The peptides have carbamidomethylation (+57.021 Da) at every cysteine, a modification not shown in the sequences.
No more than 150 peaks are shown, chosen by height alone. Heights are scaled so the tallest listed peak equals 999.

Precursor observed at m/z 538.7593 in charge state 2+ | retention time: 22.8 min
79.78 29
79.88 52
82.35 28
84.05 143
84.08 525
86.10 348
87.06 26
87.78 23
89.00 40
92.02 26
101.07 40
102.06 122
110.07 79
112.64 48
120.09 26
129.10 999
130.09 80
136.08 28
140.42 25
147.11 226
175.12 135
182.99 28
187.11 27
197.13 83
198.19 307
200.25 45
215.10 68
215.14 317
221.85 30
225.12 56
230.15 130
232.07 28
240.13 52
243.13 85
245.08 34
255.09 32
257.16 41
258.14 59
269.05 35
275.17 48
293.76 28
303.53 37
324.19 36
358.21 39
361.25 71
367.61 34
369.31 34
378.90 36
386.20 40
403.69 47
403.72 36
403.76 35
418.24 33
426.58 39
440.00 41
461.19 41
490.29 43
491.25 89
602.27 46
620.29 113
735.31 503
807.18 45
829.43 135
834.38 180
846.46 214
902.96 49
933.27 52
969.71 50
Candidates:
1. ELVDESEQK (0.99)
Modifications: none
Chemical formula: C44H73N11O20
Calculated mass: 1075.5033 Da
Mass error: +0.7 ppm
Share of listed intensity explained: 61%
Cleavages seen: 6 of 8
Protein's organism: Schistosoma mansoni
Neutral mass: 1075.504 Da
Order not fixed by the main ion series: E1-L2, S6-E7
Ions assigned: 147.11 -> y1+ | 275.17 -> y2+ | 491.25 -> y4+ | 620.29 -> y5+ | 735.31 -> y6+ | 834.38 -> y7+ | 243.13 -> b2+ | 129.10 -> y1-H2O+ | 130.09 -> y1-NH3+ | 257.16 -> y2-H2O+ | 258.14 -> y2-NH3+ | 386.20 -> y3-H2O+ | 602.27 -> y5-H2O+ | 225.12 -> b2-H2O+ | 324.19 -> b3-H2O+ | 102.06 -> a1+ | 215.14 -> a2+ | 84.05 -> imm E-H2O | 84.08 -> imm K-NH3 | 86.10 -> imm L/I | 101.07 -> imm Q

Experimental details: The sample was obtained from Schistosoma mansoni. Experimental condition: material: esophageal fragment; time: adult, 45 days after mouse infection. Proteins were digested with trypsin.